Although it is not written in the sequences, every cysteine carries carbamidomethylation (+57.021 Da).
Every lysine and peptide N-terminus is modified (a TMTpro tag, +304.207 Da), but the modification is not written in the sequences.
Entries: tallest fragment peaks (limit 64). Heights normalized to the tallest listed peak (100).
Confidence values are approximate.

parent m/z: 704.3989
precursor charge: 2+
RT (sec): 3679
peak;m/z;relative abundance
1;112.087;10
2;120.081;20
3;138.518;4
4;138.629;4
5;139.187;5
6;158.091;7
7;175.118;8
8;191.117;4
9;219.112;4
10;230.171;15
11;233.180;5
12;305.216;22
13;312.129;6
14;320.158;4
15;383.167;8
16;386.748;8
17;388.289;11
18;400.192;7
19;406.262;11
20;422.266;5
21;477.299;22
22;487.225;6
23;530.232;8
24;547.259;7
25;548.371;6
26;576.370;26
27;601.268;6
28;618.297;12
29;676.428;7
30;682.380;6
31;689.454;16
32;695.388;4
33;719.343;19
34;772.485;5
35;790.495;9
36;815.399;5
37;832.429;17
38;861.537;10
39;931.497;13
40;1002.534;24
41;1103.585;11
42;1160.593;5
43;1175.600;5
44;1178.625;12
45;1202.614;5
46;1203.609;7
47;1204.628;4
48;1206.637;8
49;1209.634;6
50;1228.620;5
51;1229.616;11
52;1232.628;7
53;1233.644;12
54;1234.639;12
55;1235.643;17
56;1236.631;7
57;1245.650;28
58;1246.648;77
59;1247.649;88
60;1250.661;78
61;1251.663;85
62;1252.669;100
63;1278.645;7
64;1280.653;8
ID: TAVLTAFAN[Ammonia-loss]GR
Estimated probability: 0.75
Not ruled out: something else (0.25)
Explained peaks: {"imm(R-NH3)": 112.09, "imm(F)": 120.08, "y1-NH3": 158.09, "y1": 175.12, "tag ion": 305.22, "y3-NH3": 312.13, "internal TAF": 320.16, "y4-NH3": 383.17, "y4": 400.19, "b1": 406.26, "b2": 477.30, "y5-NH3": 530.23, "y5": 547.26, "a3": 548.37, "b3": 576.37, "y6-NH3": 601.27, "y6": 618.30, "b4": 689.45, "p-H2O²⁺": 695.39, "y7": 719.34, "b5-H2O": 772.49, "b5": 790.50, "y8-NH3": 815.40, "y8": 832.43, "b6": 861.54, "y9": 931.50, "y10": 1002.53}

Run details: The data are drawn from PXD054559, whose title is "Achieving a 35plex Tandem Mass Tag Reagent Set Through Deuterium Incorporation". Species of origin: Homo sapiens. Experimental condition: material: cells. Protease used: trypsin. Fragment ions were generated by HCD.